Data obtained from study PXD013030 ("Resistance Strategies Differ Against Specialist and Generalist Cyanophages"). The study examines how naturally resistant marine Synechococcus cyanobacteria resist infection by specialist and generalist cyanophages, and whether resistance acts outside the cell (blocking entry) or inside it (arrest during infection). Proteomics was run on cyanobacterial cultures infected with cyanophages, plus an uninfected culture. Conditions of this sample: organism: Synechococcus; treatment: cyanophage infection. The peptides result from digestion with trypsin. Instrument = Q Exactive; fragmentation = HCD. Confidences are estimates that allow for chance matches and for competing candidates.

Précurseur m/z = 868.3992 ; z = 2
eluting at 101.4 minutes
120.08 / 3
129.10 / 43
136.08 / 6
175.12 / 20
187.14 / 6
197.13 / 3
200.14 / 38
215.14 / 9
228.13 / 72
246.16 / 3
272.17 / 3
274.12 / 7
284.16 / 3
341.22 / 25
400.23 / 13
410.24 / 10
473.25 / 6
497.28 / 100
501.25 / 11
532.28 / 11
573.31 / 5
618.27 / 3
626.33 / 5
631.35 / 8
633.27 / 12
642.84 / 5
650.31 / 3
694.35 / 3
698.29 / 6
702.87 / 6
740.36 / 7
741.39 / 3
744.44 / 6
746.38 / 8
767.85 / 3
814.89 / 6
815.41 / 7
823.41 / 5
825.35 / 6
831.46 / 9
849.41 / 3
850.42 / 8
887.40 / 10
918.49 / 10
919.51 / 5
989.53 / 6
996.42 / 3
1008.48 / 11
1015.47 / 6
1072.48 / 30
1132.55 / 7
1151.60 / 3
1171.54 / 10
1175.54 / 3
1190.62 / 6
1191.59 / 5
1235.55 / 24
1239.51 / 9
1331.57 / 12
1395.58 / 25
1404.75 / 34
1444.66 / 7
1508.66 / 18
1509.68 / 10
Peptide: [Carbamidomethyl]-VALC[Carbamidomethyl]YGQM[Oxidation]NEPPGAR
Match confidence: leaning, 65%
Alternative assignments: something else (doubtful, 35%)
Assigned peaks:
129.10 a1
136.08 imm Y
175.12 y1
200.14 a2
228.13 b2
246.16 y2
274.12 LC[Carbamidomethyl] internal
341.22 b3
400.23 y4
473.25 a4
497.28 y5
501.25 b4
618.27 y11^2
626.33 y6
698.29 y12^2
740.36 y7
887.40 y8
996.42 b8
1008.48 y10-CH4SO
1015.47 y9
1072.48 y10
1171.54 y11-CH4SO
1235.55 y11
1239.51 b10
1331.57 y12-CH4SO
1395.58 y12
1444.66 y13-CH4SO
1508.66 y13